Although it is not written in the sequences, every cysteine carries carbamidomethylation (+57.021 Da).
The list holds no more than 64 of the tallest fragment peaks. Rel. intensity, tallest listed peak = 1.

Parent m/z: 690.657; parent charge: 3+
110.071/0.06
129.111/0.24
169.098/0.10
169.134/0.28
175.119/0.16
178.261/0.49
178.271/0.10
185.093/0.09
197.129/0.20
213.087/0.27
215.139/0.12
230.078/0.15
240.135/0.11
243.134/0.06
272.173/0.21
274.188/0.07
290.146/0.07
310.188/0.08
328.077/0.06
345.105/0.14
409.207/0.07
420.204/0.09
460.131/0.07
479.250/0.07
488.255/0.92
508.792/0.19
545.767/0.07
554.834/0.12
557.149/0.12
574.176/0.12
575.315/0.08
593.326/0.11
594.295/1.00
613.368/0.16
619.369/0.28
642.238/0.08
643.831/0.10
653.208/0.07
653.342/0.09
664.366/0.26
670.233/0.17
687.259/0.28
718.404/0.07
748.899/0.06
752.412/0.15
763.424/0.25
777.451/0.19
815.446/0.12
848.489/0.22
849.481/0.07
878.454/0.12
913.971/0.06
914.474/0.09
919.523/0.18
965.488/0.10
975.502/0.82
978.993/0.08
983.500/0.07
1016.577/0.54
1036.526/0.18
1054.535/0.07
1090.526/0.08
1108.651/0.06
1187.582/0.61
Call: DNDDNLPVPDPDGSPIHPR (0.99)
Modifications: none | Calculated mass: 2068.9450 Da | Share of listed intensity explained: 59% | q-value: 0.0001 | Organism: Rhizobium etli | Precursor neutral mass: 2068.949 Da | Order taken from the database: D1-N2, G13-S14, P15-H17
Annotated peaks: {"110.071": "imm H", "169.134": "int. PV-CO", "175.119": "y1", "185.093": "int. SP", "197.129": "int. PV", "213.087": "int. PD", "230.078": "b2", "272.173": "y2", "310.188": "y5^2+", "328.077": "b3-NH3", "345.105": "b3", "409.207": "int. PVPD", "460.131": "b4", "479.250": "y9-H2O^2+", "488.255": "y9^2+", "545.767": "y10^2+", "557.149": "b5-NH3", "574.176": "b5", "594.295": "y11^2+", "619.369": "y5", "643.831": "y12^2+", "670.233": "b6-NH3", "687.259": "b6", "748.899": "y14^2+", "763.424": "y7", "878.454": "y8", "975.502": "y9", "1090.526": "y10", "1187.582": "y11"}

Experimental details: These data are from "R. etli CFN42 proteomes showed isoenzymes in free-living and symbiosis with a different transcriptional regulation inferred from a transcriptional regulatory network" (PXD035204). The sample analysed here came from Rhizobium etli CFN 42. Cells lysed in urea/CHAPS, reduced, alkylated with IAA, ethanol-precipitated, lysines chemically acetylated, trypsin-digested, SDC removed; nano-LC-MS/MS on Orbitrap, MaxQuant label-free identification. Experimental condition: strain: CFN42; material: free-living cells; setting: free-living culture; time: 6 h growth; medium: minimal medium with ammonium chloride and succinate. Proteins were digested with trypsin. The fragmentation method was HCD, and the measurements were made on LTQ.